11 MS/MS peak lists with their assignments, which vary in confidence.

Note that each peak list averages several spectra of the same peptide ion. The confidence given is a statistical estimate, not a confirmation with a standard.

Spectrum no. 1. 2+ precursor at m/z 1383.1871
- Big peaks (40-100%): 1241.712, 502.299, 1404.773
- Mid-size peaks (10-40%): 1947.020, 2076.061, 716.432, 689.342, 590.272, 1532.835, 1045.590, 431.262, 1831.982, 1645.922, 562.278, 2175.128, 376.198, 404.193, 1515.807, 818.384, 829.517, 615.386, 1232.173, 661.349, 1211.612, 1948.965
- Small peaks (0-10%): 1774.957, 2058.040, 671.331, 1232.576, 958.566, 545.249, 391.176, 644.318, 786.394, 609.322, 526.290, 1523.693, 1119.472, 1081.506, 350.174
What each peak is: 376.198 (a5+), 391.176 (internal GFW), 404.193 (b5+), 431.262 (y4+), 502.299 (y5+), 526.290 (internal PVSEI), 562.278 (a6+), 590.272 (b6+), 615.386 (y6+), 661.349 (a7+), 671.331 (b7-H2O+), 689.342 (b7+), 716.432 (y7+), 818.384 (b8+), 829.517 (y8+), 958.566 (y9+), 1045.590 (y10+), 1119.472 (b11+), 1241.712 (y12+), 1404.773 (y13+), 1515.807 (y14-H2O+)
Proposed peptides:
1. GAAGFWVEN(deam)GEIQ(deam)YPVSEITIAGNLK | firm
Chemical formula: C126H189N29O41

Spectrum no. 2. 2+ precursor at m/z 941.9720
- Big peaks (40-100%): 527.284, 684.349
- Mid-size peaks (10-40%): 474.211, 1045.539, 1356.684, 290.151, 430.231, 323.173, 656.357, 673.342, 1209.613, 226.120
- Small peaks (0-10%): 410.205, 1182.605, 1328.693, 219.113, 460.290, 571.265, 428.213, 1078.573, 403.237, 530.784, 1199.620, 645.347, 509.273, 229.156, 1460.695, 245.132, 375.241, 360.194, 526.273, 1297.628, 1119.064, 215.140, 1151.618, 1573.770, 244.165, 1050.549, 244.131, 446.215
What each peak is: 460.290 (y4+), 1045.539 (y9+), 1182.605 (y10+), 1297.628 (y11+), 1460.695 (y12+), 1573.770 (y13+)
Proposed peptides:
1. E(pyro)VVLYDHPLEMDLTAR | good
Chemical formula: C84H131N21O26S

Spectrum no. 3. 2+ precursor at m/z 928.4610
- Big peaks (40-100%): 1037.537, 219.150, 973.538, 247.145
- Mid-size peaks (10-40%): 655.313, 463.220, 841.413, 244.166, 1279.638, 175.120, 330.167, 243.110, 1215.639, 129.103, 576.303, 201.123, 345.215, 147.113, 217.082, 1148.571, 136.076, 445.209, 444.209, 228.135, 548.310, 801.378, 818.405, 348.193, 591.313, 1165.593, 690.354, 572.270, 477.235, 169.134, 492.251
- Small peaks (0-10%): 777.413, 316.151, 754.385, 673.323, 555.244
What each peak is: 129.103 (y1-H2O+), 136.076 (immonium Y), 147.113 (y1+), 201.123 (internal VT), 217.082 (internal TD), 219.150 (a2+), 244.166 (y2+), 247.145 (b2+), 316.151 (internal VTD), 330.167 (internal TDL), 345.215 (y3+), 348.193 (b3+), 445.209 (b4-H2O+), 463.220 (b4+), 492.251 (y4+), 548.310 (a5+), 576.303 (b5+), 591.313 (y5-CH4SO+), 655.313 (y5+), 673.323 (b6-H2O+), 754.385 (y6+), 777.413 (y7-CH4SO+), 801.378 (b7-H2O+), 841.413 (y7+), 973.538 (y9-CH4SO+), 1037.537 (y9+), 1148.571 (y10-NH3+), 1165.593 (y10+)
Proposed peptides:
1. FVTDLN(deam)QPVSVYM(ox)TPK | firm
Chemical formula: C84H130N18O27S

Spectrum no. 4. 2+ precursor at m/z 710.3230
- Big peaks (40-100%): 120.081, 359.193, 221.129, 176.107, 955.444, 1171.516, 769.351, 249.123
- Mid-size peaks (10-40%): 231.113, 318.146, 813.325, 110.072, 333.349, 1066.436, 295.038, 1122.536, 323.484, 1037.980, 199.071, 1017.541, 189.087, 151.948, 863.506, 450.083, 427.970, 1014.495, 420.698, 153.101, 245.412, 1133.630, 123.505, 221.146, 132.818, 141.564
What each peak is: 110.072 (immonium H), 120.081 (immonium F), 189.087 (internal TS), 221.129 (a2+), 231.113 (b2-H2O+), 249.123 (b2+), 318.146 (b3-H2O+), 359.193 (y3+), 769.351 (y7+), 955.444 (y9+), 1171.516 (y11+)
Proposed peptides:
1. FTSESVSEGHPDK | good
Chemical formula: C60H90N16O24

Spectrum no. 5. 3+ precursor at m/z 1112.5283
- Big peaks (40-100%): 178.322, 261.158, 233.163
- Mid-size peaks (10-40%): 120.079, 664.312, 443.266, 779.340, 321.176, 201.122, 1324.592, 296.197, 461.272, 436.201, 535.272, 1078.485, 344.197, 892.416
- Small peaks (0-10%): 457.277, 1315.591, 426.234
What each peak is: 120.079 (immonium F), 201.122 (internal VT), 233.163 (a2+), 261.158 (b2+), 321.176 (y3+), 426.234 (internal PLNT), 436.201 (y4+), 443.266 (b4-H2O+), 461.272 (b4+), 535.272 (y5+), 664.312 (y6+), 779.340 (y7+), 892.416 (y8+), 1078.485 (y10+), 1315.591 (y23-NH3++)
Proposed peptides:
1. FLVTIDPLNTETSNFWQNHGELN(deam)EVDSSK | good
Chemical formula: C147H219N37O52

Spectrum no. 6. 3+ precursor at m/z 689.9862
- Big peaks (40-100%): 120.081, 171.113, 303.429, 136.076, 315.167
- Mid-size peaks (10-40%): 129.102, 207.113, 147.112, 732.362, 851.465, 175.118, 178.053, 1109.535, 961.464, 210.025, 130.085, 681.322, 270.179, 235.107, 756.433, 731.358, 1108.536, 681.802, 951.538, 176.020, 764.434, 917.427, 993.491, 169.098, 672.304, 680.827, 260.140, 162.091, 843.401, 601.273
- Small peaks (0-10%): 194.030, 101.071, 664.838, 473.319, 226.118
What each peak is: 101.071 (immonium Q), 120.081 (immonium F), 136.076 (immonium Y), 175.118 (y1+), 207.113 (a2+), 235.107 (b2+), 473.319 (y4+), 764.434 (y6+), 851.465 (y7+), 917.427 (y16++)
Proposed peptides:
1. FSGN(deam)YGNM(ox)TEVSYQVAKR | tentative
2. FSGNYGN(deam)M(ox)TEVSYQVAKR | tentative
The doubt is over which residue is modified.

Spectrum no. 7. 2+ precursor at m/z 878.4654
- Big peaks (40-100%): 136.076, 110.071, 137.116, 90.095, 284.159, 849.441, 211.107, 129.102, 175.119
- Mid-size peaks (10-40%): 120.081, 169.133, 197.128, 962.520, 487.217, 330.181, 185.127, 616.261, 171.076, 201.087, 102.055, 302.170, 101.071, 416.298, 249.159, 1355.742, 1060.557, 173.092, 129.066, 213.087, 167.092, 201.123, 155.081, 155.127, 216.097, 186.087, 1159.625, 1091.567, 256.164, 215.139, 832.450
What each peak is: 101.071 (a2+), 102.055 (immonium E), 129.066 (b2+), 175.119 (y1+), 186.087 (b3+), 416.298 (y3+), 832.450 (y7+), 1060.557 (y9+), 1159.625 (y10+), 1355.742 (y12+)
Proposed peptides:
1. GAGNTPVVIDETADIKR | good
Chemical formula: C74H126N22O27

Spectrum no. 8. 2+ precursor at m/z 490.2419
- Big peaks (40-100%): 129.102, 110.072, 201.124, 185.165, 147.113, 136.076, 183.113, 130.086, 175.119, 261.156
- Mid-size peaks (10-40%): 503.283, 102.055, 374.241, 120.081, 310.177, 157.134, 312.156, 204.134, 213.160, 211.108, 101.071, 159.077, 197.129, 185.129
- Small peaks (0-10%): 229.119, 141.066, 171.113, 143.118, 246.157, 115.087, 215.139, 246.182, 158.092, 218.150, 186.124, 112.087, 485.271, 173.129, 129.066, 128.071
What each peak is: 102.055 (a1+), 129.102 (y1-H2O+), 130.086 (y1-NH3+), 147.113 (y1+), 186.124 (y2-H2O+), 201.124 (a2+), 204.134 (y2+), 211.108 (b2-H2O+), 229.119 (b2+), 261.156 (y3+), 312.156 (b3-H2O+), 374.241 (y4+), 485.271 (y5-H2O+), 503.283 (y5+)
Proposed peptides:
1. EVTM(ox)ELGGK | firm
Chemical formula: C40H70N10O16S

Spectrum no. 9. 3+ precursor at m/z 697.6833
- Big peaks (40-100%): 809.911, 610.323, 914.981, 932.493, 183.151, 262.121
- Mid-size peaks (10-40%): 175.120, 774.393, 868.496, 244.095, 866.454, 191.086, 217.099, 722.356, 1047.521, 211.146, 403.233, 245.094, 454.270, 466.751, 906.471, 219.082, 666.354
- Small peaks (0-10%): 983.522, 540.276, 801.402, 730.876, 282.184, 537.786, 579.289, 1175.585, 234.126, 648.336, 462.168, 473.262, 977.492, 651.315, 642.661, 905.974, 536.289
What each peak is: 175.120 (y1+), 183.151 (internal PI-CO), 211.146 (internal PI), 245.094 (b2-H2O+), 282.184 (internal PIA), 403.233 (y3+), 473.262 (y8++), 537.786 (y9++), 610.323 (y16+++), 666.354 (y11++), 774.393 (y13++), 801.402 (y14-NH3++), 809.911 (y14++), 866.454 (y15++), 905.974 (y16-H2O++), 906.471 (y16-NH3++), 914.981 (y16++)
Proposed peptides:
1. FN(deam)PIASEKEEGTRLDLDR | firm
Chemical formula: C89H143N25O33

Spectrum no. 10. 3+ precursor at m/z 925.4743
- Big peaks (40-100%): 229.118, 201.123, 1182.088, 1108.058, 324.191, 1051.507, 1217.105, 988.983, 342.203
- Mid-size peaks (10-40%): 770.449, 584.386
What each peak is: 201.123 (a2+), 229.118 (b2+), 324.191 (b3-H2O+), 342.203 (b3+), 584.386 (y5+), 770.449 (y7+), 1051.507 (y18++), 1108.058 (y19++), 1217.105 (y21++)
Proposed peptides:
1. EVIAFLAERFPHC(cam)FSAEGEARPLK | good
Chemical formula: C126H192N34O35S

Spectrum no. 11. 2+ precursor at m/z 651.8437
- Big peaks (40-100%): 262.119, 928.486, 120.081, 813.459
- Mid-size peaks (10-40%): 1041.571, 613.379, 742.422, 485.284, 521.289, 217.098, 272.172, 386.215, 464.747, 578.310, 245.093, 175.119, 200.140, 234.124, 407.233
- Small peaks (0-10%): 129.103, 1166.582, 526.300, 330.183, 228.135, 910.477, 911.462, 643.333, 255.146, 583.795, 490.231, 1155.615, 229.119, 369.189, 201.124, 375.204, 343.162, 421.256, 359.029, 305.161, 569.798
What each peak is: 120.081 (immonium F), 175.119 (y1+), 200.140 (internal NI-CO), 201.124 (internal ID-CO), 228.135 (internal NI), 229.119 (internal ID), 234.124 (a2+), 245.093 (b2-NH3+), 255.146 (y2-NH3+), 262.119 (b2+), 272.172 (y2+), 343.162 (internal NID), 369.189 (y3-NH3+), 375.204 (b3+), 386.215 (y3+), 407.233 (y7++), 464.747 (y8++), 485.284 (y4+), 490.231 (b4+), 521.289 (y9++), 569.798 (y10-NH3++), 578.310 (y10++), 613.379 (y5+), 643.333 (precursor-NH3++), 742.422 (y6+), 813.459 (y7+), 910.477 (y8-H2O+), 911.462 (y8-NH3+), 928.486 (y8+), 1041.571 (y9+), 1155.615 (y10+)
Proposed peptides:
1. FNIDAEKVNPR | firm
Chemical formula: C57H91N17O18

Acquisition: The sample comes from Escherichia coli. Fragmentation | HCD.